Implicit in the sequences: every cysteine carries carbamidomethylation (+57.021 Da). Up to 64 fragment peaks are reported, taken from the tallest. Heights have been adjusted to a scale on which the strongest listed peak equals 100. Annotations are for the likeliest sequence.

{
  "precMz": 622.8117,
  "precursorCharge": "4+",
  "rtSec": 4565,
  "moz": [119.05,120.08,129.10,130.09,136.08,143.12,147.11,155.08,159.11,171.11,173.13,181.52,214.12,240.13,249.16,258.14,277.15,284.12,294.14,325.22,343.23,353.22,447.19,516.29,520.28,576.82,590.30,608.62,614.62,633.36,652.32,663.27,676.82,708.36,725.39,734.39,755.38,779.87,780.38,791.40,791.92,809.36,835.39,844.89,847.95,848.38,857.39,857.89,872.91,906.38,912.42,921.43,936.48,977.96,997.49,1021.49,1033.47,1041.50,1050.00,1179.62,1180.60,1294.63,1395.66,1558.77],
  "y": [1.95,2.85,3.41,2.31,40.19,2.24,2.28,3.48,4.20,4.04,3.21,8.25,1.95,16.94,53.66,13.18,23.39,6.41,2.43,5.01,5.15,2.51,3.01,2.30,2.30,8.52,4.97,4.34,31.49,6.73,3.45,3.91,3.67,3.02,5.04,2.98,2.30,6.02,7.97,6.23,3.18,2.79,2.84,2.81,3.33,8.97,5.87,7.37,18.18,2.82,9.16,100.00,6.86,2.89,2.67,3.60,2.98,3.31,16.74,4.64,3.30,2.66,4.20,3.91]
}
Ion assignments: {"147.11": "y1+ +K", "708.36": "y5+", "936.48": "y7+ +VE", "590.30": "y9++ +KD", "1294.63": "y10+ +D", "1395.66": "y11+ +T", "779.87": "y12++ +Y", "872.91": "y14++ +GE", "921.43": "y15++ +P", "614.62": "y15+++", "977.96": "y16++ +L", "652.32": "y16+++", "1021.49": "y17++ +S", "1050.00": "y18++ +G", "277.15": "b2+ +IY", "129.10": "y1-H2O+", "130.09": "y1-NH3+", "258.14": "y2-H2O+", "835.39": "y13-H2O++", "912.42": "y15-H2O++", "516.29": "b5-H2O+", "249.16": "a2+", "143.12": "internal IG-CO", "155.08": "internal PG", "171.11": "internal IG", "284.12": "internal PGE", "447.19": "internal PGEY", "663.27": "internal PGEYTD", "120.08": "imm(F)", "136.08": "imm(Y)", "780.38": "y12++ isotope"}
Best match: IYIGSLPGEYTDKDVEREFEK
Match confidence: firm, 99%
Other contenders: -
PTMs: none | Error: +0.3 ppm | Bond coverage: 13 of 20 | Taxon: Toxoplasma gondii | Neutral mass: 2487.218 Da | Order not fixed by the main ion series: I1-Y2, G8-E9, K13-D14, V15-E16, R17-E20

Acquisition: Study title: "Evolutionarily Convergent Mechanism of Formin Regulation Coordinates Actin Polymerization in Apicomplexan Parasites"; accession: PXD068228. Sample: Toxoplasma gondii ME49. The study asks how formin 1 (FRM1) in Toxoplasma gondii is positioned at the parasite apex and regulated during the switch from intracellular replication to motility. Proteins bound to beads, likely co-purifying with FRM1, were identified by mass spectrometry; this revealed a complex with a protein methyltransferase. Cleavage enzyme: trypsin. Instrument: Orbitrap Eclipse.